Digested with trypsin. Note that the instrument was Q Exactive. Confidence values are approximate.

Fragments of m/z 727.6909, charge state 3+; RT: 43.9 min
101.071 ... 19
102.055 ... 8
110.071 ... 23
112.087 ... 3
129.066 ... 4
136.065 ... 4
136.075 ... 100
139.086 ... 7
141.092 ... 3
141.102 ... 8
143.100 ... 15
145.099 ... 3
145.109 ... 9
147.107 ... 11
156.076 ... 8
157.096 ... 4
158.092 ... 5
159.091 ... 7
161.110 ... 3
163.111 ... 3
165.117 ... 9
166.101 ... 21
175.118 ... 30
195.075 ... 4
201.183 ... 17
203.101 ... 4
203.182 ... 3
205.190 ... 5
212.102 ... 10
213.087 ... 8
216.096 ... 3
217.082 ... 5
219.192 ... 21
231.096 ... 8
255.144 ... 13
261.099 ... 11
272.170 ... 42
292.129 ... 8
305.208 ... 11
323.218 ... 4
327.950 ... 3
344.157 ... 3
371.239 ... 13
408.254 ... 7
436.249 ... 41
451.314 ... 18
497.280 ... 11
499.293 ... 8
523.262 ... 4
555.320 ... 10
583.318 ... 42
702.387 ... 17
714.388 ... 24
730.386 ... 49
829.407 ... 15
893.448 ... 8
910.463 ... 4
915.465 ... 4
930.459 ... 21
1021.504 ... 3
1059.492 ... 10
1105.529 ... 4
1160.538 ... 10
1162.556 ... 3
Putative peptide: [iTRAQ8plex]-MFFYQTETDSQQVPR (confidence 99%)
Mods: an iTRAQ 8-plex tag on the N-terminus
Formula: C90[13C]7H145N24[15N]O30S
Calculated monoisotopic mass: 2180.0515 Da
Bonds covered: 13 of 14
From protein: Neutrophil cytosol factor 4 (A0A384UFP8)
Location: 131-145
Residues whose order the peaks leave open: S10-Q11
Assigned peaks: 101.071: imm(Q), 102.055: imm(E), 112.087: imm(R-NH3), 136.075: imm(Y), 158.092: y_1-NH3, 175.118: y_1, 203.101: internal TE-CO, 213.087: internal TE-H2O, 216.096: internal SQ, 217.082: internal TD, 231.096: internal TE, 255.144: y_2-NH3, 272.170: y_2, 292.129: internal YQ, 305.208: cleaved tag, 344.157: internal SQQ, 371.239: y_3, 408.254: a_1, 436.249: b_1, 499.293: y_4, 555.320: a_2, 583.318: b_2, 702.387: a_3, 714.388: y_6, 730.386: b_3, 829.407: y_7, 893.448: b_4, 930.459: y_8, 1021.504: b_5, 1059.492: y_9, 1105.529: b_6-NH3, 1160.538: y_10